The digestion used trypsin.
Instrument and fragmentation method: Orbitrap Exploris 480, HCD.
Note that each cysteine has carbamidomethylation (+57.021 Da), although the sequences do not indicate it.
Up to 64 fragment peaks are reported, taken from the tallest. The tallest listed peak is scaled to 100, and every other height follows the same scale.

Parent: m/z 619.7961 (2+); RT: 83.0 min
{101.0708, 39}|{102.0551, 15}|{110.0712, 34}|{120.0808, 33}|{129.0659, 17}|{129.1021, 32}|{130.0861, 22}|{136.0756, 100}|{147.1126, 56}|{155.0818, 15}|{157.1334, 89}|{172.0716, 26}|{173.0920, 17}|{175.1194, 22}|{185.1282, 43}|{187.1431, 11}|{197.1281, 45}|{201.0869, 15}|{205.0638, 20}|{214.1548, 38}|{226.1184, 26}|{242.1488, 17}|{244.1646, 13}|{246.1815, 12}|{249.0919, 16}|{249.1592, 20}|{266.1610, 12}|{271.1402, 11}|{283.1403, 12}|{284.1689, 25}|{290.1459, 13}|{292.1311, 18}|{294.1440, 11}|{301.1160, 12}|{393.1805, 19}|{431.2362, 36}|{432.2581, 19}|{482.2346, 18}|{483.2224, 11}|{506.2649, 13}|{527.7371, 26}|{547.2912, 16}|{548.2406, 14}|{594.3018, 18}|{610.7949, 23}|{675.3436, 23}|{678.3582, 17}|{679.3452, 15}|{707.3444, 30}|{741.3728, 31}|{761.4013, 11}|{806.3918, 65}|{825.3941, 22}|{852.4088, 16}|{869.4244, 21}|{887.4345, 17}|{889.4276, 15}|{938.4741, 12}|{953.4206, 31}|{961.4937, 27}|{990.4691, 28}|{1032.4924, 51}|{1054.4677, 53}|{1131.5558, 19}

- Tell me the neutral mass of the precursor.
  Mass (neutral) 1237.578 Da, computed as (m/z − 1.00728) × 2.

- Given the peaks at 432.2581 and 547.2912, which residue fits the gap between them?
  gap=115.0331; residue=aspartate (D); residue mass=115.0269

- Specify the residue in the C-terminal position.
  Lysine (K)

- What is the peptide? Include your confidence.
  ALTM(+15.99)MQDWVK 98%

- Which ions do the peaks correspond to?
  101.0708 = imm Q, 129.1021 = y_1-H2O, 130.0861 = y_1-NH3, 147.1126 = y_1, 157.1334 = a_2, 185.1282 = b_2, 246.1815 = y_2, 432.2581 = y_3, 527.7371 = y_8++, 547.2912 = y_4, 610.7949 = precursor-H2O++, 675.3436 = y_5, 806.3918 = y_6, 889.4276 = y_7-CH4SO, 953.4206 = y_7, 990.4691 = y_8-CH4SO, 1054.4677 = y_8